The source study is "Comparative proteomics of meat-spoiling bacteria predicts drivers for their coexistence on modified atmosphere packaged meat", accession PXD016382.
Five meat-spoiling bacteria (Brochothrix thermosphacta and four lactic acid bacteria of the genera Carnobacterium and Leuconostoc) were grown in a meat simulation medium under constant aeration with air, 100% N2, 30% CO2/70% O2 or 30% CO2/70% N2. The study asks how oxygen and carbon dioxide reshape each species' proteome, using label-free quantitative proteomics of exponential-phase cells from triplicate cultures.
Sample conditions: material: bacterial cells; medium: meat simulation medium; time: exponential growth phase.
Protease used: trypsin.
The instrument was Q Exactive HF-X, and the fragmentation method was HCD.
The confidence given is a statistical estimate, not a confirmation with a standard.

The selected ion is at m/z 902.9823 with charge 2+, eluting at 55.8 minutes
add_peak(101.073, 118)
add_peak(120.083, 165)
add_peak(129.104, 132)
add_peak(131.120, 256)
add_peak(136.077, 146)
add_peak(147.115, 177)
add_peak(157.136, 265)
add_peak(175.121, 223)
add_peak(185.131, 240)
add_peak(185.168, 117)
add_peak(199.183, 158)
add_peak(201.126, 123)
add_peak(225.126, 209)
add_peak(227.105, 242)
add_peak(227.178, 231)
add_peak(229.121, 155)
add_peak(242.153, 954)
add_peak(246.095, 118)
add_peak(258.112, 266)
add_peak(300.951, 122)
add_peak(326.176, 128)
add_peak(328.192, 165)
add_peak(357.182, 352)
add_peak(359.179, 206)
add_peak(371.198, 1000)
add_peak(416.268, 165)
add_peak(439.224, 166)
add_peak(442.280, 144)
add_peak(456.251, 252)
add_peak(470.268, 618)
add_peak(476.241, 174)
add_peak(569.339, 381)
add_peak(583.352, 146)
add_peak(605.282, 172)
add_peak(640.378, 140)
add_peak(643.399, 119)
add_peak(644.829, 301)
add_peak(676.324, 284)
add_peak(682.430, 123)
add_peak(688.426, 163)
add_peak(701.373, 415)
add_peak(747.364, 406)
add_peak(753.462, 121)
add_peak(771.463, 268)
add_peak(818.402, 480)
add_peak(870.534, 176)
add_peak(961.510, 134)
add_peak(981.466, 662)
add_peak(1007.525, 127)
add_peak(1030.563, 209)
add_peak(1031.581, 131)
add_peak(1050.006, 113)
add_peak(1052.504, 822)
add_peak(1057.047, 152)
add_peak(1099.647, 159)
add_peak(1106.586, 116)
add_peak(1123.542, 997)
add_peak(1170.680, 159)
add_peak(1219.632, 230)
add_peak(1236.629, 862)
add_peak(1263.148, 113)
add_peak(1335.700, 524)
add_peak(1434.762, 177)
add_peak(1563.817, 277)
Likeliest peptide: IQEVVLAAYAAAEEEAK (99%)
Calculated mass: 1803.9254 Da; Precursor mass error: +13.6 ppm; Share of listed intensity explained: 63%
Annotation: {"b3": 371.20, "y11": 1123.54, "b2": 242.15, "y12": 1236.63, "y10": 1052.50, "y9": 981.47, "b4": 470.27, "y13": 1335.70, "y8": 818.40, "y7": 747.36, "b5": 569.34, "internal QEV": 357.18, "y6": 676.32, "y15": 1563.82, "internal QE": 258.11, "internal QEVV": 456.25, "b2-NH3": 225.13, "y14": 1434.76, "y1": 147.12, "y4": 476.24, "y5": 605.28, "internal EVV": 328.19, "internal EV": 229.12, "Y immonium": 136.08, "y1-H2O": 129.10, "y2-NH3": 201.13, "b7": 753.46, "Q immonium": 101.07}
Probably co-isolated: ALSPEVVGEEHYEVATQVQQVLQR, 3+, precursor 903.81. Ions: y1 175.12, b2 185.13, y3 416.27, y5 643.40, y6 771.46, y10 1170.68